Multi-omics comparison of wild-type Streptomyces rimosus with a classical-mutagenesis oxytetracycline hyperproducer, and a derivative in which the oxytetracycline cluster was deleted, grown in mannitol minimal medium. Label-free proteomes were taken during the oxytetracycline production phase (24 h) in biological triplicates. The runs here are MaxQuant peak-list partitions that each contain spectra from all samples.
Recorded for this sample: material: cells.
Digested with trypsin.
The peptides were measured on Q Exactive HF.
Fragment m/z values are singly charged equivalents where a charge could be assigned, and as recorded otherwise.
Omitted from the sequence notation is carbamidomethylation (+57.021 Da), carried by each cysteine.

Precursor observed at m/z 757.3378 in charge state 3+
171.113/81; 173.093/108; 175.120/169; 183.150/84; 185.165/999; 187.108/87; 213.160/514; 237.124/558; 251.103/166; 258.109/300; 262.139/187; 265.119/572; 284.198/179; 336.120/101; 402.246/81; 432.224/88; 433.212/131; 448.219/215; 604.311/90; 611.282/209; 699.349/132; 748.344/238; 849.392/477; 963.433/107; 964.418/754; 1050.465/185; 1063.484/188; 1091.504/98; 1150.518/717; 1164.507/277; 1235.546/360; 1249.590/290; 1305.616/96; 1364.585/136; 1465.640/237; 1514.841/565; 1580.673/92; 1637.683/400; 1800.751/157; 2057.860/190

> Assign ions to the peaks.
262.139: y2 +DK | 448.219: y3 +W | 611.282: y4 +Y | 748.344: y5 +H | 963.433: y7 +SQ | 1050.465: y8 +S | 1164.507: y9 +N | 1235.546: y10 +A | 1364.585: y11 +E | 1465.640: y12 +T | 1580.673: y13 +D | 1637.683: y14 +G | 1800.751: y15 +Y | 2057.860: y18 +AAD | 213.160: b2 +LV | 284.198: b3 +A | 185.165: a2 | 171.113: internal-VA | 258.109: internal-AAD | 336.120: internal-DYG

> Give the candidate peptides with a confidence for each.
LVAADYGDTEANSSQHYWDK (0.99)

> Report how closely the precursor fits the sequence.
Error -0.3 ppm vs. calculated m/z 757.3381.